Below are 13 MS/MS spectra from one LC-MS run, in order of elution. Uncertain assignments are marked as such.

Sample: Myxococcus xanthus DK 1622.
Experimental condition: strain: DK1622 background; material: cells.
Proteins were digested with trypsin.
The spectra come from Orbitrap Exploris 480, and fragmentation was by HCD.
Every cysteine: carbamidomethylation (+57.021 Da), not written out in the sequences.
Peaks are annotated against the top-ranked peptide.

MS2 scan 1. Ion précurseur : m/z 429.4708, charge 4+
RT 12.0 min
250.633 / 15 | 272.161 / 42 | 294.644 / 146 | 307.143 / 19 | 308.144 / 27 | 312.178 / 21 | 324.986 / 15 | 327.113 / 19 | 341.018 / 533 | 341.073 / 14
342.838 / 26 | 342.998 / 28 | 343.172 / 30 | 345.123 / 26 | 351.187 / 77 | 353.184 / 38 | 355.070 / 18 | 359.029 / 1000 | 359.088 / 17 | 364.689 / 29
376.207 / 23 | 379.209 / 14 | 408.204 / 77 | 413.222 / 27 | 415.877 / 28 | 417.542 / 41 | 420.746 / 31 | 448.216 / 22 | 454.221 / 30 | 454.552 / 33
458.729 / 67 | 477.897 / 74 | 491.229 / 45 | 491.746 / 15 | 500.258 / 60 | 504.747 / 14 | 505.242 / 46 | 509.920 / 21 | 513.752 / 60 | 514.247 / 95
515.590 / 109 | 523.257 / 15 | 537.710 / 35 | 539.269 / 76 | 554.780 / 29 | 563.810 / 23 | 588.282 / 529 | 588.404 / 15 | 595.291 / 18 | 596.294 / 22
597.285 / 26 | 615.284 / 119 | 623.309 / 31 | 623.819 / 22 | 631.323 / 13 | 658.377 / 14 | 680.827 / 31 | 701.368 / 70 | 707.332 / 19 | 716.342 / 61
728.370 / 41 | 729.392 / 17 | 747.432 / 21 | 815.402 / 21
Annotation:
y5: 595.291
y6(2+) +R: 376.207
y9(2+) +ELD: 554.780
y10(2+) +H: 623.309
y10(3+): 415.877
y11(2+) +D: 680.827
y11(3+): 454.221
y12(2+) +A: 716.342
y12(3+): 477.897
y13(3+) +L: 515.590
y14(3+) +A: 539.269
b14(3+): 514.247
y12-H2O(2+): 707.332
y11(3+) 13C: 454.552
Top candidate: VALADHELDRGHPER
P(correct): 0.90
Alternative assignments: none close
PTMs: none
Species: Myxococcus xanthus
Residues whose order the peaks leave open: E7-D9, G11-E14

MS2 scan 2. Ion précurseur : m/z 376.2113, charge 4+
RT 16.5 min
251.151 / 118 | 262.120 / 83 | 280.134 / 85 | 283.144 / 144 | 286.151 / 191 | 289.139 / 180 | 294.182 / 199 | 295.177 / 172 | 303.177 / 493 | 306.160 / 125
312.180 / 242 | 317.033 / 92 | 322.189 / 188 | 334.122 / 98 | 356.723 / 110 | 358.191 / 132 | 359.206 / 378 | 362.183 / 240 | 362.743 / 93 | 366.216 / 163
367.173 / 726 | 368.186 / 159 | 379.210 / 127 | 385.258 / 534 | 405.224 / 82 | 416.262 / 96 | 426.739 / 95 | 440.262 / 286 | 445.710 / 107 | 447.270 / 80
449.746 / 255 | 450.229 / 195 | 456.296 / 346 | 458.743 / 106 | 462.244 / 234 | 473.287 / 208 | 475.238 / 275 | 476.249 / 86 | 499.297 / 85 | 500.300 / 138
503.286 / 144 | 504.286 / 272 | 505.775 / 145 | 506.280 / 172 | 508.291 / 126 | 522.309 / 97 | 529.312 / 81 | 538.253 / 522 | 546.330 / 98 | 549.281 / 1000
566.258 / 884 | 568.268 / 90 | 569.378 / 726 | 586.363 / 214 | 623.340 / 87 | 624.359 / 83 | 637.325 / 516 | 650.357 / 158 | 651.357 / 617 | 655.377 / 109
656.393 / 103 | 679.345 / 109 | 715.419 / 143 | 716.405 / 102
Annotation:
y2 +QR: 303.177
y3 +L: 416.262
y4 +G: 473.287
y5 +I: 586.363
y6 +E: 715.419
y7(2+) +H: 426.739
y9(2+) +GT: 505.775
b3 +QHL: 379.210
b6 +IGT: 650.357
b8(2+) +HE: 458.743
b8(3+): 306.160
y2-NH3: 286.151
b3-NH3: 362.183
b8-NH3(2+): 450.229
b9-H2O(2+): 506.280
Top candidate: QHLIGTHEIGLQR
P(correct): 0.99
Alternative assignments: none close
PTMs: none
Species: Myxococcus xanthus
Residues whose order the peaks leave open: Q1-L3, G5-T6, Q12-R13

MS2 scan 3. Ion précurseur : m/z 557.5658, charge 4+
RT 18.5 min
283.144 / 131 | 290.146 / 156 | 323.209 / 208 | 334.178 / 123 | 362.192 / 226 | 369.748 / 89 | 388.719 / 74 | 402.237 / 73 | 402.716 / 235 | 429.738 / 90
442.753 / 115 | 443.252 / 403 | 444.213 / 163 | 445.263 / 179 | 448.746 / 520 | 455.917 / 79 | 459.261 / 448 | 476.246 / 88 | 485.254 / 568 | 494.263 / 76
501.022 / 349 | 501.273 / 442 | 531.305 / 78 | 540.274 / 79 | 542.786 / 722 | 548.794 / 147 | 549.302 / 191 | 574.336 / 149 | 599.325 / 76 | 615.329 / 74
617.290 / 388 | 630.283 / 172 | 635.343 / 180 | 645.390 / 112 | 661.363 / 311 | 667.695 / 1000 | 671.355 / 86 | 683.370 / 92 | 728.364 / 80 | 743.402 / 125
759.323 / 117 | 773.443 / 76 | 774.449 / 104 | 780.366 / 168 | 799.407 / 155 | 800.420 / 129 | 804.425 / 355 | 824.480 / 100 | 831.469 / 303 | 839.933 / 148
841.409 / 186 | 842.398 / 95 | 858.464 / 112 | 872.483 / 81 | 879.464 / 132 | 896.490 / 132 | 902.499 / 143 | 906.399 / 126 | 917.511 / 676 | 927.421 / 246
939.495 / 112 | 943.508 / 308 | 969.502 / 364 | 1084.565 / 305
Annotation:
y4: 402.237
y9: 858.464
y9(2+): 429.738
y10(2+) +E: 494.263
y11 +P: 1084.565
y11(2+): 542.786
y11(3+): 362.192
y12(2+) +L: 599.325
y14(2+) +PA: 683.370
y14(3+): 455.917
y17(2+) +PES: 839.933
y19(3+) +PK: 635.343
y20(3+) +P: 667.695
y20(4+): 501.022
y10-H2O: 969.502
y10-H2O(2+): 485.254
y19-H2O(2+): 943.508
internal PPK: 323.209
internal PPKPE: 549.302
y20(4+) 13C: 501.273
Top candidate: ILPPKPESPALPEGAKAEGTKP
P(correct): 0.90
Alternative assignments: none close
PTMs: none
Species: Myxococcus xanthus
Residues whose order the peaks leave open: P4-K5, P6-S8, P9-A10, G14-E18, G19-P22

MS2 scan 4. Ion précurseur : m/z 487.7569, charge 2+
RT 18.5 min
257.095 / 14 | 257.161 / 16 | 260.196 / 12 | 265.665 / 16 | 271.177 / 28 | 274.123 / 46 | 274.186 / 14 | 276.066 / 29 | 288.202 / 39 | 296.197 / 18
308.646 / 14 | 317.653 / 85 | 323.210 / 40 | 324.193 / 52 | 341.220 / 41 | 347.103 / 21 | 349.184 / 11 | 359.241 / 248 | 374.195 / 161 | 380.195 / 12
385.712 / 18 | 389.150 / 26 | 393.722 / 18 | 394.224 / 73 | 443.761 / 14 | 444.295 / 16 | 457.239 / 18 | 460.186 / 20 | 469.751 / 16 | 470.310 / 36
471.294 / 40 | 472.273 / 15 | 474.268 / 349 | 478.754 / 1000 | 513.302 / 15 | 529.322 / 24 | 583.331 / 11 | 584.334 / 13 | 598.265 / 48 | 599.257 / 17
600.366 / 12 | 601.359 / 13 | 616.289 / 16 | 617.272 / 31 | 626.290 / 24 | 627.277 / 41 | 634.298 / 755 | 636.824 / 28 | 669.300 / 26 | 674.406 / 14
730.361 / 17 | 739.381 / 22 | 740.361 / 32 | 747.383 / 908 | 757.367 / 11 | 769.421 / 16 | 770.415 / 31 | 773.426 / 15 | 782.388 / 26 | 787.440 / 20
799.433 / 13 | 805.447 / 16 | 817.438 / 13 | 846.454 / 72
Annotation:
y2 +LR: 288.202
y3 +A: 359.241
y4 +D: 474.268
y5 +C: 634.298
y5(2+): 317.653
y6 +L: 747.383
y6(2+): 374.195
y7 +V: 846.454
b3 +QVL: 341.220
y2-NH3: 271.177
y4-NH3: 457.239
y5-H2O: 616.289
y5-NH3: 617.272
y5-H2O(2+): 308.646
y6-NH3: 730.361
b3-H2O: 323.210
b3-NH3: 324.193
b5-H2O: 598.265
b6-H2O: 669.300
b7-H2O: 782.388
parent-H2O(2+): 478.754
internal LC: 274.123
internal CD: 276.066
internal CDA: 347.103
internal LCD: 389.150
internal LCDA: 460.186
Top candidate: QVLCDALR
P(correct): 0.99
Alternative assignments: none close
PTMs: only the fixed ones
Species: Myxococcus xanthus
Residues whose order the peaks leave open: L7-R8

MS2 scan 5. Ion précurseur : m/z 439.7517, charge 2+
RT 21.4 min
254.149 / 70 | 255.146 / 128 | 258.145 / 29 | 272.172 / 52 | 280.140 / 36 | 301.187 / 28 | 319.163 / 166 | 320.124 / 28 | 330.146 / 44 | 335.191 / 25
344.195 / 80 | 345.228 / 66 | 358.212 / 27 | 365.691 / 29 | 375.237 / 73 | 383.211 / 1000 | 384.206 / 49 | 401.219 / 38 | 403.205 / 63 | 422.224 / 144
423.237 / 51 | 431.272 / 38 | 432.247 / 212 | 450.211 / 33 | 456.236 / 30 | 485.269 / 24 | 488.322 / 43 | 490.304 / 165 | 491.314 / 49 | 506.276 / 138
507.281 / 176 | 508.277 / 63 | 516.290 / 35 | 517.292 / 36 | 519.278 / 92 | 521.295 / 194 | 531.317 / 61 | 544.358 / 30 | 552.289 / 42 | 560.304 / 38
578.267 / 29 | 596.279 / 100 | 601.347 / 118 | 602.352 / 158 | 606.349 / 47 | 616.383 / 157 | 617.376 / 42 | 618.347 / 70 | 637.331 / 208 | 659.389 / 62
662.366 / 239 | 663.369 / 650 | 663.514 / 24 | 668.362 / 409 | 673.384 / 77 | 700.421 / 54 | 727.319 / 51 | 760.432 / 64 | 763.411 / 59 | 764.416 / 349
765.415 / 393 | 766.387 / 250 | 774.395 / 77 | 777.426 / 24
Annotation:
y3 +TSK: 335.191
y4 +S: 422.224
y5 +V: 521.295
y6 +F: 668.362
y7 +P: 765.415
y7(2+): 383.211
b3 +LPF: 358.212
internal PFV: 344.195
Top candidate: LPFVSTSK
P(correct): 0.98
Alternative assignments: none close
PTMs: none
Species: Myxococcus xanthus
Residues whose order the peaks leave open: T6-K8
Probable second peptide in the scan: IRPYAVVSLDGK [z=3] - y3 319.163, y4 432.247, y5 519.278, b5 601.347, y6 618.347

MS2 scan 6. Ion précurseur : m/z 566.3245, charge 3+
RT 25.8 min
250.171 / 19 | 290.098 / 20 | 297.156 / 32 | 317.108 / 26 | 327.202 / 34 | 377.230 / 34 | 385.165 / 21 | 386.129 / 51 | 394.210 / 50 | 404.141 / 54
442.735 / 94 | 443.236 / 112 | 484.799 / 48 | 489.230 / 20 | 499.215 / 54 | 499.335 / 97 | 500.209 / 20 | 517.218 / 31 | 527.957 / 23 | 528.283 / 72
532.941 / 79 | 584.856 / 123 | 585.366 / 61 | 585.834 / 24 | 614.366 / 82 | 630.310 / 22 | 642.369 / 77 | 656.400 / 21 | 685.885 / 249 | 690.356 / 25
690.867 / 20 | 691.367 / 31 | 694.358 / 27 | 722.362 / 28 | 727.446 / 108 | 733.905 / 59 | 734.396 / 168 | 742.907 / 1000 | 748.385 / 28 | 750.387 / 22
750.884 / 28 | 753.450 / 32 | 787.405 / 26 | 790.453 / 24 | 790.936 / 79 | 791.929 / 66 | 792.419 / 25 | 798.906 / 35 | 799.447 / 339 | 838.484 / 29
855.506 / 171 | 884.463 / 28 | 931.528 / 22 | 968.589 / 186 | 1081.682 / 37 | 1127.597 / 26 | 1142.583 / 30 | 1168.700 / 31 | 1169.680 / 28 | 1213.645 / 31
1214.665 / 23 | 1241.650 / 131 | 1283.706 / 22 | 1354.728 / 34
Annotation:
y4: 499.335
y4(2+): 250.171
y5 +D: 614.366
y6 +I: 727.446
y7 +Q: 855.506
y8 +L: 968.589
y8(2+): 484.799
y9 +I: 1081.682
y10 +S: 1168.700
y10(2+): 584.856
y11(2+) +D: 642.369
y12(2+) +S: 685.885
y13(2+) +N: 742.907
y14(2+) +L: 799.447
b3 +VLN: 327.202
b12: 1354.728
y7-NH3: 838.484
y13-H2O(2+): 733.905
y13-NH3(2+): 734.396
y14-NH3(2+): 790.936
internal SDS: 290.098
internal NSD: 317.108
internal NSDS: 404.141
Top candidate: VLNSDSILQIDRVPK
P(correct): 0.99
Alternative assignments: none close
PTMs: none
Species: Myxococcus xanthus
Residues whose order the peaks leave open: V13-K15

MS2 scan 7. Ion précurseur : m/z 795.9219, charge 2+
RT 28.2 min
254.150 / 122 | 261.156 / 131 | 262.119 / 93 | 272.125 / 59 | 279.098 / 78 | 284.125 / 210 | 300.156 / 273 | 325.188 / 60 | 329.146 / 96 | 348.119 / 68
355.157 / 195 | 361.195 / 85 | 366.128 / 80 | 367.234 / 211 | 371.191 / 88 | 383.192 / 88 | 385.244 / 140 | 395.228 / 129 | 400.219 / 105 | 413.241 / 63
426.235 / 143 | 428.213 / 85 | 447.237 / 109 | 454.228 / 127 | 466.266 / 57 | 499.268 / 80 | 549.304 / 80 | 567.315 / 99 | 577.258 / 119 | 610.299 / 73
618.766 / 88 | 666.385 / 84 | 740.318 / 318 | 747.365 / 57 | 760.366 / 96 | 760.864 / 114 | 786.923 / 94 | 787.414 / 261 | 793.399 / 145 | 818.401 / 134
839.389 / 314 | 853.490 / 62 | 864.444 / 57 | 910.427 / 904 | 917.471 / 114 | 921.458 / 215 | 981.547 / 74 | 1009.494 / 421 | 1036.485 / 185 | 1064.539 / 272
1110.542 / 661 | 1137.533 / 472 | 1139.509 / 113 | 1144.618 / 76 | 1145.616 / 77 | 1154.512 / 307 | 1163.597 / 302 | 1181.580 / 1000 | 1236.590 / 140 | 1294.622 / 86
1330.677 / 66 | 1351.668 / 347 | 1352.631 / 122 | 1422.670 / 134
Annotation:
y3 +GGK: 261.156
y4 +W: 447.237
y5 +Y: 610.299
b4: 499.268
b7 +QLL: 853.490
b8 +Q: 981.547
b9 +Y: 1144.618
b10 +W: 1330.677
parent-H2O(2+): 786.923
parent-NH3(2+): 787.414
b9 13C: 1145.616
Top candidate: QRVDQLLQYWGGK
P(correct): 0.90
Alternative assignments: none close
PTMs: none
Species: Myxococcus xanthus
Residues whose order the peaks leave open: Q1-D4, Q5-L7, G11-K13
Probable second peptide in the scan: GVDGVVFVADSQIER [z=2] - b3 272.125, b4 329.146, b5 428.213, y6 747.365, y7 818.401, y8 917.471, y9 1064.539

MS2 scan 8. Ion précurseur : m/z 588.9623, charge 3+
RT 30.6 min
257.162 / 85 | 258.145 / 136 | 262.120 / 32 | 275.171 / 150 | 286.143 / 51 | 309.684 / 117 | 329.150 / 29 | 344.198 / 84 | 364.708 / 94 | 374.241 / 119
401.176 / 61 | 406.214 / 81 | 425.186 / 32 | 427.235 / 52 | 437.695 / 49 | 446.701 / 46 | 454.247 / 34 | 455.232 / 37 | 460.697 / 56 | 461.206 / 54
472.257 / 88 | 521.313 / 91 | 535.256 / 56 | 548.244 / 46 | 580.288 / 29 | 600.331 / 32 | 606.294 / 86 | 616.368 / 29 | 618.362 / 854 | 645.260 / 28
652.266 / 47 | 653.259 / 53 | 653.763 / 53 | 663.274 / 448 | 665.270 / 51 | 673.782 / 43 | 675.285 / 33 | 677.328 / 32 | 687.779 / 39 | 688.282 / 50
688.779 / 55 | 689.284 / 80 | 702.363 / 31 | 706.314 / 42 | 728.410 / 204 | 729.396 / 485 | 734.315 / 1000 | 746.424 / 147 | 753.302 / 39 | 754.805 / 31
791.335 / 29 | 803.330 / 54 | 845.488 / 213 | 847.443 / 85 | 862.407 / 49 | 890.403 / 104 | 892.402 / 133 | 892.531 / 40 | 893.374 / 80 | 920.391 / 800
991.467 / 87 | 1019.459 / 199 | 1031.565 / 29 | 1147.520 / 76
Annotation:
y2 +QK: 275.171
y3 +V: 374.241
y4 +F: 521.313
y5 +P: 618.362
y5(2+): 309.684
y6 +Q: 746.424
y7 +V: 845.488
y8 +W: 1031.565
b3 +RED: 401.176
b4 +F: 548.244
b5 +D: 663.274
b6 +A: 734.315
b7 +W: 920.391
b7(2+): 460.697
b8 +V: 1019.459
b9 +Q: 1147.520
y2-H2O: 257.162
y2-NH3: 258.145
y6-NH3: 729.396
b5-H2O: 645.260
a6: 706.314
a8: 991.467
internal PFV: 344.198
internal VQPF: 472.257
Top candidate: REDFDAWVQPFVQK
P(correct): 0.99
Alternative assignments: none close
PTMs: none
Species: Myxococcus xanthus
Residues whose order the peaks leave open: R1-D3, Q13-K14

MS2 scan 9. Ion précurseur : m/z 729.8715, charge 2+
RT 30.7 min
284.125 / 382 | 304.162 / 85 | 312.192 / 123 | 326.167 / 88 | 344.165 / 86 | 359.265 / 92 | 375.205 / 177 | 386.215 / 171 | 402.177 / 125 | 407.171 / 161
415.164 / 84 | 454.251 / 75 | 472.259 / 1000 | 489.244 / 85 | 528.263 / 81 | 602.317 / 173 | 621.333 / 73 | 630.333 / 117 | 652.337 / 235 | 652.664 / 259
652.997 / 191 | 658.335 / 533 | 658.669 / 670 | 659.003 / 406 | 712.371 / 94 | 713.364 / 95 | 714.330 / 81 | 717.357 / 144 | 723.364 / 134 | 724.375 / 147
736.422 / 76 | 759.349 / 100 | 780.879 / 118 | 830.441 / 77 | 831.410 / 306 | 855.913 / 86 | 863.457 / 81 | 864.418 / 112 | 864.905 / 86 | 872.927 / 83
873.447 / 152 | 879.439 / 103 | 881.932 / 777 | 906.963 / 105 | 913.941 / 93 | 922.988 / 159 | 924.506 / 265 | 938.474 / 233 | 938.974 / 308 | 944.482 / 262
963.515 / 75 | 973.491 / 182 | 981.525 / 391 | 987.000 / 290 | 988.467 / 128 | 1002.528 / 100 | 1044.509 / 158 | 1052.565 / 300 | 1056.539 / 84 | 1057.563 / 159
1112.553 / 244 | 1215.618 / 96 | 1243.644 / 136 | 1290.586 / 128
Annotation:
y2 +ER: 304.162
y3 +A: 375.205
y5 +GG: 489.244
y6 +L: 602.317
y7 +D: 717.357
y8 +L: 830.441
y9 +N: 944.482
y10 +L: 1057.563
y11 +W: 1243.644
b3 +SQW: 402.177
b6-H2O: 724.375
Top candidate: SQWLNLDLGGAER
P(correct): 0.90
Alternative assignments: none close
PTMs: none
Species: Myxococcus xanthus
Residues whose order the peaks leave open: S1-Q2, E12-R13

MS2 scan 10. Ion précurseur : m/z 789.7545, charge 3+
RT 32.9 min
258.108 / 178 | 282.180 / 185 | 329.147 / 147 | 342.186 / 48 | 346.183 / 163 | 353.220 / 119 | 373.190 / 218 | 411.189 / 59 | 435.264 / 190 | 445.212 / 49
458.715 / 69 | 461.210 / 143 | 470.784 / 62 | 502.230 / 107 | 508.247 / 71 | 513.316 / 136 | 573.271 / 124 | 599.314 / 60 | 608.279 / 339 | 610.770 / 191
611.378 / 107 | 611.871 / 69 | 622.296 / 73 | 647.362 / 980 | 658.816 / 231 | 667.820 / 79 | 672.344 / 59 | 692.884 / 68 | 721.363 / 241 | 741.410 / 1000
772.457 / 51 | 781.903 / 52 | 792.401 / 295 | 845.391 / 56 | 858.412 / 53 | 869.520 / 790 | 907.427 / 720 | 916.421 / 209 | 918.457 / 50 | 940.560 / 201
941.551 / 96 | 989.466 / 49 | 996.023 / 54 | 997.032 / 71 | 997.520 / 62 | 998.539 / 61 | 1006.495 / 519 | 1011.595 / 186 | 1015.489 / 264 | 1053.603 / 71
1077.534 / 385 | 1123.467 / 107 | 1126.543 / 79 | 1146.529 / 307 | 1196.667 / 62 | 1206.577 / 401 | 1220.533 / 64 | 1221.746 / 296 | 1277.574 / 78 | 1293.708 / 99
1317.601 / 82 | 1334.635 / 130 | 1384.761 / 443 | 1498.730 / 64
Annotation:
y9: 869.520
y9(2+): 435.264
y10 +A: 940.560
y10(2+): 470.784
y11 +A: 1011.595
y13 +PL: 1221.746
y13(2+): 611.378
b8: 845.391
b9 +A: 916.421
b9(2+): 458.715
b10 +V: 1015.489
b10(2+): 508.247
b11 +M: 1146.529
b12(2+) +P: 622.296
b15 +LAA: 1498.730
b3-H2O: 353.220
b19-NH3(2+): 918.457
internal PLA: 282.180
internal MPL: 342.186
Top candidate: KLEDAGCAAVMPLAAPIGSGLGIR
P(correct): 0.90
Alternative assignments: none close
PTMs: only the fixed ones
Species: Myxococcus xanthus
Residues whose order the peaks leave open: K1-A8, P16-R24
Probable second peptide in the scan: MLQEAVDALFDNGR [z=2] - y3 346.183, b3 373.190, y4 461.210, b4 502.230, b5 573.271, y5 608.279, b6 672.344, y6 721.363, y7 792.401, y8 907.427, y9 1006.495, y10 1077.534, y11 1206.577, y12 1334.635

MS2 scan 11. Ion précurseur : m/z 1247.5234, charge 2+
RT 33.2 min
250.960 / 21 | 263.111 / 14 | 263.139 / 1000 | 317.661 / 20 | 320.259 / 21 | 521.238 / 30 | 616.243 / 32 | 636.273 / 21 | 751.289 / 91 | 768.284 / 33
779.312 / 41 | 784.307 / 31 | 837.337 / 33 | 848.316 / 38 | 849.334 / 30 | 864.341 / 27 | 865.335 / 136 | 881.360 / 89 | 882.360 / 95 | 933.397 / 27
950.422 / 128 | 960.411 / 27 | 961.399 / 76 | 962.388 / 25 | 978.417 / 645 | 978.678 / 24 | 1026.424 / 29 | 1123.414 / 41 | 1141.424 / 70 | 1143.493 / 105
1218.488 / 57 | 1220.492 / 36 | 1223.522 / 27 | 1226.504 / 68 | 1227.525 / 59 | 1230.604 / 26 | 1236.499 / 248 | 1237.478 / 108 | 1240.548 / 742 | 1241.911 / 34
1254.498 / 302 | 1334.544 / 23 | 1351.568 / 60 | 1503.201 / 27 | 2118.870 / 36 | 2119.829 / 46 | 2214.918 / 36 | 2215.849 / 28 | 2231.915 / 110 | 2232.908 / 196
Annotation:
y2 +PF: 263.139
y10: 1143.493
y11 +P: 1240.548
y21: 2118.870
b14: 1141.424
b15 +I: 1254.498
b16 +P: 1351.568
b24: 2231.915
y11-NH3: 1223.522
b9-H2O: 616.243
b10-H2O: 779.312
b14-H2O: 1123.414
b15-H2O: 1236.499
b24-NH3: 2214.918
a15: 1226.504
internal PPPND: 521.238
b24 13C: 2232.908
Top candidate: GGGGFGGGSYGGDDIPPPNDDDNIPF
P(correct): 0.60
Alternative assignments: none close

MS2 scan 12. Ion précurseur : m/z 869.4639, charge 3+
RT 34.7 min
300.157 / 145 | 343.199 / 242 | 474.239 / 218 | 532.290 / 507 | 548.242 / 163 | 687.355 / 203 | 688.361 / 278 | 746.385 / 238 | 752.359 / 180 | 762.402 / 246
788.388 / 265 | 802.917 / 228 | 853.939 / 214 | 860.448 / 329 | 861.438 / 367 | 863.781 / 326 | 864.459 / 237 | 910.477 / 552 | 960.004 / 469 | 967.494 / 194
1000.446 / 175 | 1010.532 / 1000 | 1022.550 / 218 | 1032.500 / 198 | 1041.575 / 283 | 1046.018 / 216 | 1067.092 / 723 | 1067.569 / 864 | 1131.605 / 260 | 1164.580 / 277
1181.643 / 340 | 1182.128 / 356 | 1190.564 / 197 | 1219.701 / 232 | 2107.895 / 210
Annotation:
y11: 1219.701
y17(2+): 910.477
y18(2+) +V: 960.004
y19(2+) +T: 1010.532
y20(2+) +L: 1067.092
y22(2+) +TQ: 1181.643
b4: 474.239
b6 +LT: 688.361
parent-NH3(3+): 863.781
internal EVA: 300.157
internal LTQ: 343.199
Top candidate: MLTQLTVDADEVALFVKDGKVEGK
P(correct): 0.90
Alternative assignments: none close
PTMs: none
Species: Myxococcus xanthus
Residues whose order the peaks leave open: M1-L2, T3-Q4, D8-A13, L14-K24

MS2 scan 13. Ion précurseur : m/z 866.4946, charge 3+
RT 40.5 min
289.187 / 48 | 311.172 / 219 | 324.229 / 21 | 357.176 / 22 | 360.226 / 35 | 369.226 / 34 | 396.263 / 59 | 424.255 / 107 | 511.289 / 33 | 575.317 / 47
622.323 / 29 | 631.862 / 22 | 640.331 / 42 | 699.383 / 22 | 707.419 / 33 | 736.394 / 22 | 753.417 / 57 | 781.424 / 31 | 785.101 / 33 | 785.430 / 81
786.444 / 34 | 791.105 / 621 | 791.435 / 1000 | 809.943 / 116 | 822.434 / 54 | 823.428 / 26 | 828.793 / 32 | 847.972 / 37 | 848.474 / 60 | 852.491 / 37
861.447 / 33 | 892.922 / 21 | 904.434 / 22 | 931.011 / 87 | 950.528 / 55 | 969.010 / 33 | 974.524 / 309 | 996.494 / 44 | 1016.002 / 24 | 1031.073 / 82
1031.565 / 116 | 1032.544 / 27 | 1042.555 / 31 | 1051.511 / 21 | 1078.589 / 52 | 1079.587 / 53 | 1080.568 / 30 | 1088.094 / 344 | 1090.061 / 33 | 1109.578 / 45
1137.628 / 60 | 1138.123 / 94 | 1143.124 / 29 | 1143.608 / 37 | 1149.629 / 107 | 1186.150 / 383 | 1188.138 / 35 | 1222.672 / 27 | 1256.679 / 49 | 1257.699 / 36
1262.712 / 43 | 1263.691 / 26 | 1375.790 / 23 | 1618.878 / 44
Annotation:
y3 +AAK: 289.187
y4 +A: 360.226
y7 +SFL: 707.419
y8 +D: 822.434
y9 +K: 950.528
y10 +Q: 1078.589
y11 +A: 1149.629
y11(2+): 575.317
y12 +I: 1262.712
y12(2+): 631.862
y13 +L: 1375.790
y15(2+) +GE: 781.424
y16 +G: 1618.878
y16(2+): 809.943
y18(2+) +EL: 931.011
y19(2+) +S: 974.524
y20(2+) +L: 1031.073
y21(2+) +N: 1088.094
y22(2+) +V: 1137.628
y23(2+) +P: 1186.150
y23(3+): 791.105
y24(3+) +I: 828.793
b3 +IIP: 324.229
b12: 1222.672
y21-NH3(2+): 1079.587
internal PVN: 311.172
internal ELGG: 357.176
internal IPVN: 424.255
internal PVNLS: 511.289
internal PVNLSE: 640.331
y23(3+) 13C: 791.435
y20(2+) 13C: 1031.565
y22(2+) 13C: 1138.123
Top candidate: IIPVNLSELGGELIAQKDSFLAAAK
P(correct): 0.90
Alternative assignments: none close
PTMs: none
Species: Myxococcus xanthus
Residues whose order the peaks leave open: E8-L9, G11-E12, S19-L21, A23-K25